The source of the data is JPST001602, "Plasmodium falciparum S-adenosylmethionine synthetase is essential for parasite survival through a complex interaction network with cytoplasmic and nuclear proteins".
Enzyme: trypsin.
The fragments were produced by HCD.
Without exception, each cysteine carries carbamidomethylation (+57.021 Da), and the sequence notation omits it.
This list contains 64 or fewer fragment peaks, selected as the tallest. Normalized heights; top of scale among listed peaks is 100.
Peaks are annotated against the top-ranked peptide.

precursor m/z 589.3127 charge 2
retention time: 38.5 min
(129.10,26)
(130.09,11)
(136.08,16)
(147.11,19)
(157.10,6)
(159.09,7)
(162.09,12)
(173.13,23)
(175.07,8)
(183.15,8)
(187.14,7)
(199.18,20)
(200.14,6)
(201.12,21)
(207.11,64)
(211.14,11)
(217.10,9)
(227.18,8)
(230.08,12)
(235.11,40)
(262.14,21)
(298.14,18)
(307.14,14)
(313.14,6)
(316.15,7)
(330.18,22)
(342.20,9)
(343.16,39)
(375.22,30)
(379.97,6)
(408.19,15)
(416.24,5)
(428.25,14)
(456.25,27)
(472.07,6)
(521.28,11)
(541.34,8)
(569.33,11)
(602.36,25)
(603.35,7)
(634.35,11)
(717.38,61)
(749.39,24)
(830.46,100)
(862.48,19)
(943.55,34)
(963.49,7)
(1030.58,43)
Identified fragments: y1-H2O (129.10), y1-NH3 (130.09), y1 (147.11), a2 (175.07), b3-H2O (298.14), y2 (307.14), b3 (316.15), y3 (408.19), y4 (521.28), y5 (634.35), y6 (749.39), y7 (862.48)
Candidate: DSIIDILTCK, probability 99%
Formula: C50H88N12O18S; Backbone bonds with an ion: 7 of 9; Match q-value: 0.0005; Order not fixed by the main ion series: D1-I3